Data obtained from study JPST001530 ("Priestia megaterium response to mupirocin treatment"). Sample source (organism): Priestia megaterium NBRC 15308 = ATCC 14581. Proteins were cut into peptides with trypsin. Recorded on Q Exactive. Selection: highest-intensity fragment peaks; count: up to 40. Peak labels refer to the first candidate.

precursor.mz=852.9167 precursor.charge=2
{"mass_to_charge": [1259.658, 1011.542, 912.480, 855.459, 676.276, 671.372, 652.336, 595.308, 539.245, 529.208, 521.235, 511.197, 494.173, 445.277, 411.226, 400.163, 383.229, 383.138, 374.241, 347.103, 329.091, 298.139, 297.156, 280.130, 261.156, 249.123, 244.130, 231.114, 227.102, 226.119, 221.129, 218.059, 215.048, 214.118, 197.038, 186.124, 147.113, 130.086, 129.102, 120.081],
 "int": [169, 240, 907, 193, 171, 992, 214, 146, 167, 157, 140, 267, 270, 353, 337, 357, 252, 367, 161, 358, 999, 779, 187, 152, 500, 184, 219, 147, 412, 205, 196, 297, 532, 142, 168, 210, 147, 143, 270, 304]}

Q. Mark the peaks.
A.
y1 +K: 147.113
y2 +N: 261.156
y3 +I: 374.241
y4 +A: 445.277
y6 +PE: 671.372
y8 +PS: 855.459
y9 +G: 912.480
y10 +V: 1011.542
y12 +TF: 1259.658
b3 +ECN: 347.103
y1-18: 129.102
y1-17: 130.086
y2-17: 244.130
b2-18: 215.048
b3-18: 329.091
b5-18: 529.208
b6-18: 676.276
internal-NV-28: 186.124
internal-NV: 214.118
internal-CN: 218.059
internal-TF-28: 221.129
internal-PE: 227.102
internal-TF-18: 231.114
internal-TF: 249.123
internal-PEA-18: 280.130
internal-PEA: 298.139
internal-PEAI: 411.226
internal-PSPEAI: 595.308
Imm-F: 120.081

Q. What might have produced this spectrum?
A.
* ECNVTFVGPSPEAINK (almost certain, 99%)

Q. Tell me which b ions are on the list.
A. b3.

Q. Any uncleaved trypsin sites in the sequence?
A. No site was missed.

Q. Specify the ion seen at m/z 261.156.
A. That's y2 at m/z 261.156, in other words the last 2 residues (NK), charge 1+.